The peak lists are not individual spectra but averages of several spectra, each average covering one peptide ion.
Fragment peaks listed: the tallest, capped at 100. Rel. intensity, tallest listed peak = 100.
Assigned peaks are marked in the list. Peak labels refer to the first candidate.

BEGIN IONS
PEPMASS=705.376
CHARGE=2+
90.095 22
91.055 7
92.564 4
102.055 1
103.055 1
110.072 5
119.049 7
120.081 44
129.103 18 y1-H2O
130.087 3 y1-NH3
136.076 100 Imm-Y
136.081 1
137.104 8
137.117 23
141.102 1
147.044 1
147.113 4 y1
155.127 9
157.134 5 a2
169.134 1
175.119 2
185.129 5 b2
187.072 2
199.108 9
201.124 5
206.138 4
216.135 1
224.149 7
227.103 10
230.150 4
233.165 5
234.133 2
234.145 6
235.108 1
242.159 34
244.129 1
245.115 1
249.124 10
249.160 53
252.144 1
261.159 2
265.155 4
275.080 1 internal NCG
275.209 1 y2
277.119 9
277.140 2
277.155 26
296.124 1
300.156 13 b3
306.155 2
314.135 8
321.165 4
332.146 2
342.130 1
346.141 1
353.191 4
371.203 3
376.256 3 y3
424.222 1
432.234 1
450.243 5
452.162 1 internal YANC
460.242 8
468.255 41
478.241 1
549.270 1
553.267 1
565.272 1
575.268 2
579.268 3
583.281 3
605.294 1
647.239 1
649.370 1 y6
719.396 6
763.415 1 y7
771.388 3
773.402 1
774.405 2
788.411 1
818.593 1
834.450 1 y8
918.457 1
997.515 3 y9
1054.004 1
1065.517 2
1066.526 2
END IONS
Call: IADIYANCGITKK 99%
Elemental formula: C62H104N16O19S; Monoisotopic mass: 1408.7384 Da; Matched intensity: 26%; Bond coverage: 9 of 12; From protein: Phosphopentomutase (deoB, P0A6K6); Protein positions: 260-272; Organism: Escherichia coli; Order taken from the database: I1-A2, C8-I10

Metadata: Origin (species): Escherichia coli. The data were collected using HCD fragmentation.